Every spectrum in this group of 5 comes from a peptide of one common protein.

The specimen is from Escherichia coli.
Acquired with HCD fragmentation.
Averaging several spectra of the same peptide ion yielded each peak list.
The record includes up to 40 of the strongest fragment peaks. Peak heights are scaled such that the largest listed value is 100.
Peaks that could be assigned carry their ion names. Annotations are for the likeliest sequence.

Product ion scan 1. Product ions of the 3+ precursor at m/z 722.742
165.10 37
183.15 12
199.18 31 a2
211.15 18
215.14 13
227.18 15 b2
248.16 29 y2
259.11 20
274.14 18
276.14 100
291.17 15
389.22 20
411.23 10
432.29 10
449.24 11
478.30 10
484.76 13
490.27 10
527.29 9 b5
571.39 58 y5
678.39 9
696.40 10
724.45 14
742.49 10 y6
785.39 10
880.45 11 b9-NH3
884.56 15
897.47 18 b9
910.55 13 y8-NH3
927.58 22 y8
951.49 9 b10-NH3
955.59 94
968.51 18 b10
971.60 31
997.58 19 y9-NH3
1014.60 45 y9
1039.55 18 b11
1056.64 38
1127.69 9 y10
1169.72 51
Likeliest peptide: LLDNAAADLAAISGQK[+43.0058]PLITK (very high)

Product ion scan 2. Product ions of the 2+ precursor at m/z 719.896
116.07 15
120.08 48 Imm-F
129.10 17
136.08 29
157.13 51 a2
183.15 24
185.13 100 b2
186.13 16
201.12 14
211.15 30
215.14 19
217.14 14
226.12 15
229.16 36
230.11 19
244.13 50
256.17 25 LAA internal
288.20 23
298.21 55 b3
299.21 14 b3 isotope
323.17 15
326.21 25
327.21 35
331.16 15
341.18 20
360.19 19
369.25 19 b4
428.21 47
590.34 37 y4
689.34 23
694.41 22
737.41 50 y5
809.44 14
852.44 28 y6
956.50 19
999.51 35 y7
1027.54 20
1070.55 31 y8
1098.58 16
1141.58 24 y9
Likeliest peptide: ALLAAFDFPFRK[+43.0058] (very high)

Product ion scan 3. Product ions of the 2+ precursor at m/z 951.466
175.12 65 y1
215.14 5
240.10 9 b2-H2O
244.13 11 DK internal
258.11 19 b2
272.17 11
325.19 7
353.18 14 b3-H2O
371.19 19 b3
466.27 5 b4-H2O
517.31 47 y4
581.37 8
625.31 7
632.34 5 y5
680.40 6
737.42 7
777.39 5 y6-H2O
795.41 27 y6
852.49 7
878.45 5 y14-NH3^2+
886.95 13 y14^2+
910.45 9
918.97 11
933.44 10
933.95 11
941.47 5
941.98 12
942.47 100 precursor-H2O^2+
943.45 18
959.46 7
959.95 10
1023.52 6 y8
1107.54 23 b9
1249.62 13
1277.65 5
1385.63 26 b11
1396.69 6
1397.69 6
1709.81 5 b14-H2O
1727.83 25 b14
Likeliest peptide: EQIIFPEIDYDKVDR + a sodium ion in place of a proton (+21.982 Da) (site open) (very high)

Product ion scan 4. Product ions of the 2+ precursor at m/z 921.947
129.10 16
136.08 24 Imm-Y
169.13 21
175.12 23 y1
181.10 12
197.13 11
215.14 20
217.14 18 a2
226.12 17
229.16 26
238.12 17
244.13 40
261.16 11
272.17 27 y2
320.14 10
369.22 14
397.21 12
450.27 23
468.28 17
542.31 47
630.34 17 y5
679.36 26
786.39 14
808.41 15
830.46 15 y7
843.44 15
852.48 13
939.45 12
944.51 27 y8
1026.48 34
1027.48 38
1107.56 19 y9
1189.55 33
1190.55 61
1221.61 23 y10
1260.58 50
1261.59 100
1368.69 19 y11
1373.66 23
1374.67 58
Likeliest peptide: LMTEFNYNS[+14.0157]VMQVPR (high)

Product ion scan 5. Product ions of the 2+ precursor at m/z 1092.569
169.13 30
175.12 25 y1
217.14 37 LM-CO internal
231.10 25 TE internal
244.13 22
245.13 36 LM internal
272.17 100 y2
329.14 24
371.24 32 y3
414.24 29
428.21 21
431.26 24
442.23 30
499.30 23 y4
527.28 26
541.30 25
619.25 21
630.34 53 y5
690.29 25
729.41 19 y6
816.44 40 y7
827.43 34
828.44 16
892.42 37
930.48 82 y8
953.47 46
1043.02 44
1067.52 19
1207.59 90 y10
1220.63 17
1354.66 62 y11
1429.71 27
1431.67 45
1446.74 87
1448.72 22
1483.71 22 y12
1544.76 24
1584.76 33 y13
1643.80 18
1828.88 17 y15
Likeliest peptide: VKKLMTEFNYNSVMQVPR (very high)

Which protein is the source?
Large ribosomal subunit protein uL5 (rplE, P62399).

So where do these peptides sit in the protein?
VKKLMTEFNYNSVMQVPR (13-30), LMTEFNYNSVMQVPR (16-30), LLDNAAADLAAISGQKPLITK (49-69), EQIIFPEIDYDKVDR (134-148), ALLAAFDFPFRK (168-179).

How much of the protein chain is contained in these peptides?
Together they cover 66 out of 179 residues (37%).